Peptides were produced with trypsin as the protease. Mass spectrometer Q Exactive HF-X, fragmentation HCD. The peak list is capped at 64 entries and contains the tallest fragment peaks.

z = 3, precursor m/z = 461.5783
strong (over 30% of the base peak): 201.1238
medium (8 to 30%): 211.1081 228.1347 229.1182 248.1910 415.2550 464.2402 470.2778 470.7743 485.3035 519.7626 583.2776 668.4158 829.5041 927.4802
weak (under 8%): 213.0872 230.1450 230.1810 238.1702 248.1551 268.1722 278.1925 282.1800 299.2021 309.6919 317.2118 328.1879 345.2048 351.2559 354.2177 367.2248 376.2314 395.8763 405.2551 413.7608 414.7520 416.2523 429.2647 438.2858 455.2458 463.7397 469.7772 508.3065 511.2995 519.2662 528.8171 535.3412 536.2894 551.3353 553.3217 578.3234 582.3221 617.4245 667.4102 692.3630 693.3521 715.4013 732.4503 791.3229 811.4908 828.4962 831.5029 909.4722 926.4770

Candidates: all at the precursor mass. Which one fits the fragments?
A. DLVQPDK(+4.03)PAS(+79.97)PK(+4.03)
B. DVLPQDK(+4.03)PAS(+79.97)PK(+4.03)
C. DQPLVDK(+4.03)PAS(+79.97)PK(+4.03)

A fits best.

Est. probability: 99%
Peak identities: 201.12 (a2), 829.50 (y8-H3PO4), 927.48 (y8), 229.12 (b2), 228.13 (int(VQ)), 415.26 (y8-H3PO4++), 248.19 (y2), 485.30 (y5-H3PO4), 464.24 (y8++), 211.11 (b2-H2O), 583.28 (y5), 519.76 (y9-NH3++), 519.27 (y9-H2O++), 715.40 (y6), 345.20 (int(PDK(+4.03))), 617.42 (y6-H3PO4), 317.21 (y3-H3PO4), 213.09 (int(PD)), 732.45 (y7-H3PO4), 248.16 (int(DK(+4.03))), 230.18 (y2-H2O), 328.19 (b3), 909.47 (y8-H2O), 528.82 (y10-H3PO4++)